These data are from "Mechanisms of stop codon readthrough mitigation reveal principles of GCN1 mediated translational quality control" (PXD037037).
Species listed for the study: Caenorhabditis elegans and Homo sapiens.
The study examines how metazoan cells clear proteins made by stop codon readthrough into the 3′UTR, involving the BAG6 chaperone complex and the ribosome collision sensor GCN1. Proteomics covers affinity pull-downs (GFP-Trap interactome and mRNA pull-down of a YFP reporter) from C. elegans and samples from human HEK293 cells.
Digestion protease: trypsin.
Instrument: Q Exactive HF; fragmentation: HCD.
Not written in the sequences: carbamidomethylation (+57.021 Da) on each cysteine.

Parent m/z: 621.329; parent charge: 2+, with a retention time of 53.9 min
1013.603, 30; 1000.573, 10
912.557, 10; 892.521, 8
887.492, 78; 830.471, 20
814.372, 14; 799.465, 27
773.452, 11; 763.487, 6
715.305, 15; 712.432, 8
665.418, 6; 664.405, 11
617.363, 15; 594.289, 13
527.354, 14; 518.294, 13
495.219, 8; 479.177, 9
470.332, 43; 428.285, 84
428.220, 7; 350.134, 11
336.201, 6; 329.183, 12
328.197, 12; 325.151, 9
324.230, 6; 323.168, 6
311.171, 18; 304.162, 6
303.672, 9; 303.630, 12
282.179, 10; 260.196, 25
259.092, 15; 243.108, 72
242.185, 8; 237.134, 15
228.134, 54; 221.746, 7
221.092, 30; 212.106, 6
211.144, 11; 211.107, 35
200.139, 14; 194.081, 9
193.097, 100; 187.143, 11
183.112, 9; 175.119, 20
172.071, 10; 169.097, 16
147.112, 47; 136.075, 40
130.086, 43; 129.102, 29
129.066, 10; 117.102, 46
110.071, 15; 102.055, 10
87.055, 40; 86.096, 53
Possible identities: {"GYEEVHVPALK": "99%"}
Formula: C57H88N14O17; Share of listed intensity explained: 43%; Bond coverage: 8 of 10; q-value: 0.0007; From protein: U5 small nuclear ribonucleoprotein 200 kDa helicase (SNRNP200, O75643); Residues the ladder does not order: G1-Y2, P8-A9
Peak assignments: imm. L/I (86.096) | imm. E (102.055) | imm. H (110.071) | y1-H2O (129.102) | y1-NH3 (130.086) | imm. Y (136.075) | y1 (147.112) | a2 (193.097) | b2 (221.092) | y2-H2O (242.185) | y2 (260.196) | internal PAL (282.179) | internal VHV (336.201) | b3 (350.134) | y4 (428.285) | b4 (479.177) | internal EEVH (495.219) | y5 (527.354) | y6 (664.405) | b6 (715.305) | y7 (763.487) | b7 (814.372) | y8 (892.521)